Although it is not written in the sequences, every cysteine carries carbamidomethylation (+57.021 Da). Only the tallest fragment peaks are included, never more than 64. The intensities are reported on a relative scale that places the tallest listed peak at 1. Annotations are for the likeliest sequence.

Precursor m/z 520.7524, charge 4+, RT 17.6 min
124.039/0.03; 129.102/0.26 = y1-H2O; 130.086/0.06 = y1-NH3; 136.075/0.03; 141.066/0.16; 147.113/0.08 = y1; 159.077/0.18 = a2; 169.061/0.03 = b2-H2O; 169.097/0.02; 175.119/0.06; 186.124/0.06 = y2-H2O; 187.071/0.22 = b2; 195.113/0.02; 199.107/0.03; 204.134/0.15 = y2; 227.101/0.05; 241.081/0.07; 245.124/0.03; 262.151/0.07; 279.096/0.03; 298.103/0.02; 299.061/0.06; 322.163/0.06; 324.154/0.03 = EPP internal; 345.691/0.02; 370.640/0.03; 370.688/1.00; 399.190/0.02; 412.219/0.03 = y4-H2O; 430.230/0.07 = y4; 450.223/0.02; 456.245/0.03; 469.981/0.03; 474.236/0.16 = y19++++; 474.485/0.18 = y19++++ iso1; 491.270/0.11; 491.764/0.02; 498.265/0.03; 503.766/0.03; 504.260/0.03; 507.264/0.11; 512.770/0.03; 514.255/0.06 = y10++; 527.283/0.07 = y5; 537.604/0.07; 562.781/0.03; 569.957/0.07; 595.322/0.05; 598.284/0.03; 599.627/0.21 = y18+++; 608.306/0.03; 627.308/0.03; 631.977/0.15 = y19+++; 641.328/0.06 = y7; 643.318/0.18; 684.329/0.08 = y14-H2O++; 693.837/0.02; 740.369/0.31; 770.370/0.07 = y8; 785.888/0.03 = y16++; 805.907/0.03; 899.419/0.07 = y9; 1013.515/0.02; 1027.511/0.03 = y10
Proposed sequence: GEPPEGKGDSVKEEGGPPEGK
Assignment confidence: 99%
Competing matches: nothing close
Chemical formula: C87H138N24O35; Mass error: +2.3 ppm; Share of listed intensity explained: 43%; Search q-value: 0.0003; Protein: Filensin (BFSP1, Q06002); Position in protein: 545-565; Order taken from the database: G1-E2, P4-E5, G6-V11, P18-E19

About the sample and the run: The analysed material came from Bos taurus. Sample conditions: material: lens cortex (laser capture microdissected). Protein cleavage by trypsin. Spectra were acquired by HCD fragmentation; the instrument was Q Exactive Plus.